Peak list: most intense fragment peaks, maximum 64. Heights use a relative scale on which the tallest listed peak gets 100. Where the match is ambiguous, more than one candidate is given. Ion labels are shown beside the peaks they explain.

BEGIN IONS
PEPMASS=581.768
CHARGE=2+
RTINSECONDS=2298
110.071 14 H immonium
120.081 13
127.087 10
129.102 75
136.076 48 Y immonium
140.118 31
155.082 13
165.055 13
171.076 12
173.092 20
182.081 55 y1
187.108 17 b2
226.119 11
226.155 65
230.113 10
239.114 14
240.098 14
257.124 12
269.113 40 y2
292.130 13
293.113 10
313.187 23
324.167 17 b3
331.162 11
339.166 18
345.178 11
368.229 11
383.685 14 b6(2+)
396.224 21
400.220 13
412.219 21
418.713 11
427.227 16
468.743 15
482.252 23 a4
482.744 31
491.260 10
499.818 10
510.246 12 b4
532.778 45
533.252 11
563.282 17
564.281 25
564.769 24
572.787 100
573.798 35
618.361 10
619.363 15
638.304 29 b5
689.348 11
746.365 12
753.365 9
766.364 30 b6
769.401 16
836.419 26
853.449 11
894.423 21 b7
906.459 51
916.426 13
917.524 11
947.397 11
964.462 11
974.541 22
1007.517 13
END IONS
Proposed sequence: VSHWQQQSY
Conf.: very high, 99%
PTMs: none | Elemental formula: C52H71N15O16 | Calculated monoisotopic mass: 1161.5203 Da | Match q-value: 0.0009 | Measured neutral mass: 1161.521 Da | Order taken from the database: V1-S2

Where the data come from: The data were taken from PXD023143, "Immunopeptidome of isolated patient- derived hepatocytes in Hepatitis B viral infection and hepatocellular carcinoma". Taxon: Homo sapiens. Sample conditions: extract: HLA-I bound peptides (immunoprecipitation). No protease was used to prepare these peptides. Spectra were recorded on Orbitrap Fusion Lumos using HCD fragmentation.